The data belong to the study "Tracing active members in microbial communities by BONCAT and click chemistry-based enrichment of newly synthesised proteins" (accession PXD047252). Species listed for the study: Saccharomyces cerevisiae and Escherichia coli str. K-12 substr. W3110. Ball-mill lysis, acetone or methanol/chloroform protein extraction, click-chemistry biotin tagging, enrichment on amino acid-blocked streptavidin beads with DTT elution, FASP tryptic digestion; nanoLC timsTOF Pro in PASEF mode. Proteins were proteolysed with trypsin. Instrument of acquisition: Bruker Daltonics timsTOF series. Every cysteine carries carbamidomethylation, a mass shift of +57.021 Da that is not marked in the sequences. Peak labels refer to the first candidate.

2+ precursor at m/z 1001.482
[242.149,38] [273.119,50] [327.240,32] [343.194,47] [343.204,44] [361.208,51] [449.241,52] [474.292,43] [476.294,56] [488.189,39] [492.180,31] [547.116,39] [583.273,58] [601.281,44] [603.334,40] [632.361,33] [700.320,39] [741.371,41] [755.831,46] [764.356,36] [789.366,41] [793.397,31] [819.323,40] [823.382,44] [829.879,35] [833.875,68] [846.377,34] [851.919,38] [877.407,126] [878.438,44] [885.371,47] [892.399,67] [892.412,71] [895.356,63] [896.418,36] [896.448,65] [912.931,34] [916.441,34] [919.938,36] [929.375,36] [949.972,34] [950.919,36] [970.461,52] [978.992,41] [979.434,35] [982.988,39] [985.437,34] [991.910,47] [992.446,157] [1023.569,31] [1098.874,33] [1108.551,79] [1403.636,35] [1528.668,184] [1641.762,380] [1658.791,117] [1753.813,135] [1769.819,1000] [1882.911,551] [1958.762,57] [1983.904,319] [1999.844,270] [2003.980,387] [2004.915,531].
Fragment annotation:
242.15  int. LQ
343.19  y3-H2O
361.21  y3
474.29  y4
583.27  b6-H2O
601.28  b6
603.33  y5
700.32  b12++
755.83  b13-H2O++
892.40  b8
979.43  b9
1528.67  b13
1641.76  b14
1769.82  b15
1882.91  b16
Best hit: AEAESLYQSKYEELQIT (confidence 99%)
PTMs: none; Calculated monoisotopic mass: 2000.9579 Da; Backbone bonds with an ion: 8 of 16; From protein: Keratin, type II cytoskeletal 1 (KRT1, P04264); Location: 367-383; Neutral mass: 2000.949 Da; Cleavage: one end was not made by the enzyme; Residues the ladder does not order: A1-L6, Y7-Q8, K10-E12